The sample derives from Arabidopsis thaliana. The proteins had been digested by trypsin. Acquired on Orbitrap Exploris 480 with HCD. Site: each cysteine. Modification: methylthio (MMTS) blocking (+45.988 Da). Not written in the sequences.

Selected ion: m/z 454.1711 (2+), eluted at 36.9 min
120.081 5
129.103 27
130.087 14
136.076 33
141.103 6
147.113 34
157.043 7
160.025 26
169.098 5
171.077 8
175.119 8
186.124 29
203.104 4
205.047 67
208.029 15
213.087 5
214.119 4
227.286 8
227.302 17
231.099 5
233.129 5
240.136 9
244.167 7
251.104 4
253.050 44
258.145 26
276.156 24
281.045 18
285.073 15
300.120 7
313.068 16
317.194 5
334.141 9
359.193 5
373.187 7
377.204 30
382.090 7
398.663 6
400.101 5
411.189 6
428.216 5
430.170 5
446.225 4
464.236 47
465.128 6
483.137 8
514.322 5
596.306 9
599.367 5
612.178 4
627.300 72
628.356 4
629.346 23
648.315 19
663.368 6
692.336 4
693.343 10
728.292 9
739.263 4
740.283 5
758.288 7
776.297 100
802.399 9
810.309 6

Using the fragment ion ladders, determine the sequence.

The neutral mass of the precursor (m/z 454.1711, 2+) is 906.328 Da.

y ladder from the C-terminus, baseline water + proton = 19.018:
y1 147.113: +128.095 = K
y2 276.156: +129.043 = E
y3 377.204: +101.048 = T
y4 464.236: +87.032 = S
y5 627.300: +163.064 = Y
y6 776.297: +148.997 = C(+45.99)
Beyond the last y ion, up to the whole peptide (MH+): 131.04 = M

The match is the peptide MCYSTEK. Its calculated mass is 906.329 Da.

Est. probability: 99%
Annotation:
129.103	y1-18
130.087	y1-17
136.076	Y immonium
147.113	y1
203.104	internal TE-28
213.087	internal TE-18
231.099	internal TE
251.104	internal YS
253.050	a2
258.145	y2-18
276.156	y2
281.045	b2
285.073	internal CY-28
313.068	internal CY
359.193	y3-18
377.204	y3
382.090	internal CYS-18
400.101	internal CYS
446.225	y4-18
464.236	y4
627.300	y5
758.288	y6-18
776.297	y6